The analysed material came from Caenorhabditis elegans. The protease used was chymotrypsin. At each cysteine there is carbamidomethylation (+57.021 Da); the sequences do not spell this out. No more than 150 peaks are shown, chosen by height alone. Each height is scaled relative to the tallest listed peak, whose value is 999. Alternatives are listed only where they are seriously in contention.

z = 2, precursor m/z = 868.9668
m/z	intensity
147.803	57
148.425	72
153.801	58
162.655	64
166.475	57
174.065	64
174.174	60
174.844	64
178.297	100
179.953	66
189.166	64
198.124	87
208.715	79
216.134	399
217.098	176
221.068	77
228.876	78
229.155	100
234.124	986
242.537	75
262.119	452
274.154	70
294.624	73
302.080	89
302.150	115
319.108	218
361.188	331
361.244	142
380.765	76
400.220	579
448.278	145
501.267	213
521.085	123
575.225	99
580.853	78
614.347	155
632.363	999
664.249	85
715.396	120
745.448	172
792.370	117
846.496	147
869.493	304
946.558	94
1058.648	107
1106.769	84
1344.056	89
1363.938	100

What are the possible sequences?
NFVNGM[+15.9949]LVTLPSSKTL
Conf.: 99%

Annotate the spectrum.
| m/z | ion |
|---|---|
| 198.124 | SK-H2O internal |
| 216.134 | SK internal |
| 234.124 | a2 |
| 262.119 | b2 |
| 319.108 | NGM[+15.9949] internal |
| 361.188 | b3 |
| 361.244 | y3 |
| 400.220 | PSSK internal |
| 448.278 | y4 |
| 501.267 | PSSKT internal |
| 614.347 | y6-H2O |
| 632.363 | y6 |
| 745.448 | y7 |
| 792.370 | b7 |
| 846.496 | y8 |
| 1058.648 | y10 |

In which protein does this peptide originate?
Cytochrome b (ctb-1, P24890), residues 9 to 24; the same sequence is also encoded elsewhere (other genes: 1).

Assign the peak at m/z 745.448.
m/z 745.448 = y7; the last 7 residues (LPSSKTL), charge 1+.